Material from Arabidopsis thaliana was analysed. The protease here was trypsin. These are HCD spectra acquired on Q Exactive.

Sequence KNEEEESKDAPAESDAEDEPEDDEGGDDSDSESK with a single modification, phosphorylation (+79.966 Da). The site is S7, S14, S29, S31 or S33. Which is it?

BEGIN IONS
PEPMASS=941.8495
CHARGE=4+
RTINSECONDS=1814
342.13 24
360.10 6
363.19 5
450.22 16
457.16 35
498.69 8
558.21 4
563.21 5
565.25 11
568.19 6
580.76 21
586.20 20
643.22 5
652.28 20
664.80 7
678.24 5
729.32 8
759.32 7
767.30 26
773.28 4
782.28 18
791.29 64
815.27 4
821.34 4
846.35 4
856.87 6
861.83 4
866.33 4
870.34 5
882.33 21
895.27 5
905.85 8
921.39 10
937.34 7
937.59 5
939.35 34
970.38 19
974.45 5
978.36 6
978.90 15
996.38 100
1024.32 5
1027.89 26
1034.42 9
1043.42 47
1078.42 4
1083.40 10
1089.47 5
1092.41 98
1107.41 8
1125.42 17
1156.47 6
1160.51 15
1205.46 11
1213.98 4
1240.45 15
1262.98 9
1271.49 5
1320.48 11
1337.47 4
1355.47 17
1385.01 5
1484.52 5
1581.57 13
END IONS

The modification is assigned to S14: KNEEEESKDAPAES[Phospho]DAEDEPEDDEGGDDSDSESK. b10++ at 580.76, b13++ at 729.32 and b10 at 1160.51 can be matched with the modification on S14, but not with it on S7. A modification at S14 accounts for y15++ at 791.29, y10 at 996.38 and b19++ at 1092.41, whereas one at S29 does not. With the modification on S14 there is a fit to y15++ at 791.29, y10 at 996.38 and b19++ at 1092.41; with it on S31 there is not.

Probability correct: 99%
Peak assignments:
342.13 internal-DEP
360.10 internal-EDD
363.19 y3
450.22 y4
457.16 internal-PEDD
498.69 y10++
563.21 y11++
565.25 y5
580.76 b10++
586.20 internal-PEDDE
643.22 internal-PEDDEG
652.28 y6
664.80 b12++
678.24 y13++
729.32 b13++
759.32 b6
767.30 y7
782.28 y15-H2O++
791.29 y15++
821.34 b15-H3PO4++
846.35 b7
856.87 b16-H3PO4++
870.34 b15++
882.33 y8
905.85 b16++
921.39 b17-H3PO4++
937.34 precursor-H2O++++
937.59 precursor-NH3++++
939.35 y9
970.38 b17++
974.45 b8
978.36 y10-H2O
978.90 b18-H3PO4++
996.38 y10
1027.89 b18++
1043.42 b19-H3PO4++
1083.40 b19-H2O++
1089.47 b9
1092.41 b19++
1107.41 y11-H2O
1125.42 y11
1156.47 b21-H3PO4++
1160.51 b10
1205.46 b21++
1213.98 b22-H3PO4++
1240.45 y12
1262.98 b22++
1271.49 b23-H3PO4++
1320.48 b23++
1337.47 y13-H2O
1355.47 y13
1385.01 b24++
1484.52 y14
1581.57 y15